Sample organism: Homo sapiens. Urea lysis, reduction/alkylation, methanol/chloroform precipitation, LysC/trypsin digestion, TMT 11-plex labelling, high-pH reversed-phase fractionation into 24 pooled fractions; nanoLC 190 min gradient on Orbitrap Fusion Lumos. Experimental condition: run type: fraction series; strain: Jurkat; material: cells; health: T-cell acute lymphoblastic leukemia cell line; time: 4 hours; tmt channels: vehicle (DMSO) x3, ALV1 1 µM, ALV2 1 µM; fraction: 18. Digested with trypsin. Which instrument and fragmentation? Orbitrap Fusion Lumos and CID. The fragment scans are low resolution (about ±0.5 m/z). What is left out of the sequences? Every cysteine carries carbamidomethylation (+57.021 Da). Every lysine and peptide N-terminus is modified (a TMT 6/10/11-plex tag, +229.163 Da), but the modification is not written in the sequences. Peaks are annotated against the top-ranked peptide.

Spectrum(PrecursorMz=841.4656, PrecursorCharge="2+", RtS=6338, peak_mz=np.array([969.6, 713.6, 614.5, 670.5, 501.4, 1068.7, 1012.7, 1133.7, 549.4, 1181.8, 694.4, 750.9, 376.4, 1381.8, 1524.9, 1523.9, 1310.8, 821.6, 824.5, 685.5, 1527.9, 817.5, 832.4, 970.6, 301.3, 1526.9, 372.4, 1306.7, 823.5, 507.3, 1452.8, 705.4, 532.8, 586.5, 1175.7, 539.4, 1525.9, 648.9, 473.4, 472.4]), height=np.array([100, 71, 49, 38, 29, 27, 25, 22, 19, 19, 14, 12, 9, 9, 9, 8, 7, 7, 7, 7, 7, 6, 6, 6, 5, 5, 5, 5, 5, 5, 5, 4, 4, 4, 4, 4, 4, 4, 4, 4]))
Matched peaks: 376.4 y1, 539.4 y2, 670.5 y3, 969.6 y6, 1068.7 y7, 1181.8 y8, 1310.8 y9, 1381.8 y10, 301.3 b1, 372.4 b2, 501.4 b3, 614.5 b4, 713.6 b5, 1012.7 b8, 1306.7 b10, 473.4 a3, 586.5 a4, 685.5 a5, 970.6 y6 13C
Putative peptide: AAEIVPSDMYK
Reliability: confident
Elemental formula: C70[13C]8H126N14[15N]2O22S
Share of listed intensity explained: 73%
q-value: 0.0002
From protein: DNA ligase 4 (LIG4, P49917)
Taxon: Homo sapiens
Measured neutral mass: 1680.917 Da